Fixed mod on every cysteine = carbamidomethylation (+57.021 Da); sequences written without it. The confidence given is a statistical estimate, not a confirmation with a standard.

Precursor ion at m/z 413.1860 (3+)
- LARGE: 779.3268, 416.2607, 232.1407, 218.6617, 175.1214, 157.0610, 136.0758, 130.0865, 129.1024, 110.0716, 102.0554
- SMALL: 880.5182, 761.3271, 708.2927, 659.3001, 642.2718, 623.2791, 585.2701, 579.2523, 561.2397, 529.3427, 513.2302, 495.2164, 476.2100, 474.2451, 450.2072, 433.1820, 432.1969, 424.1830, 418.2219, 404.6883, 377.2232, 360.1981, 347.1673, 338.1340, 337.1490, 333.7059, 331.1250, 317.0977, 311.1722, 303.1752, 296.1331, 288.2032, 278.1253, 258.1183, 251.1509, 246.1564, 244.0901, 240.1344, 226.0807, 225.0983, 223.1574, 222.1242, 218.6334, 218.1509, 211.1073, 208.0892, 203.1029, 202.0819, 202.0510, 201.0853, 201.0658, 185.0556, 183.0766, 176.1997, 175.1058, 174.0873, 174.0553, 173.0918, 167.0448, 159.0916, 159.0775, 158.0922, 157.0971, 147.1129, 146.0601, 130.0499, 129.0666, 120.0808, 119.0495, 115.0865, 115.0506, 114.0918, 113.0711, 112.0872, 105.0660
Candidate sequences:
  SNEKAEEW[+31.9898]GR (90%)
Monoisotopic mass: 1236.5371 Da
Precursor mass error: -0.7 ppm
Explained intensity: 34%
Bonds covered: 8 of 9
Protein: Serum amyloid A-4 protein (SAA4, P35542)
Location: 104-113
Organism: Homo sapiens
Measured neutral mass: 1236.536 Da
Residues the ladder does not order: S1-N2
Peak assignments: 102.0554 = imm. E | 112.0872 = imm. R-NH3 | 158.0922 = y1-NH3 | 159.0916 = imm. W | 174.0873 = a2 | 175.1214 = y1 | 185.0556 = b2-NH3 | 202.0819 = b2 | 232.1407 = y2 | 331.1250 = b3 | 432.1969 = y3-H2O | 433.1820 = y3-NH3 | 450.2072 = y3 | 513.2302 = b5-NH3 | 561.2397 = y4-H2O | 579.2523 = y4 | 642.2718 = b6-NH3 | 659.3001 = b6 | 708.2927 = y5 | 761.3271 = y6-H2O | 779.3268 = y6

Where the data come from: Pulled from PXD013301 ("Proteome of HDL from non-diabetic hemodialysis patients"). Sampled organism(s): Homo sapiens. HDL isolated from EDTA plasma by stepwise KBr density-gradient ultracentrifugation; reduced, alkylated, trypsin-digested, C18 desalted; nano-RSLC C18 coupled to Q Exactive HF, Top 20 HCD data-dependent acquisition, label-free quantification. Digested with trypsin.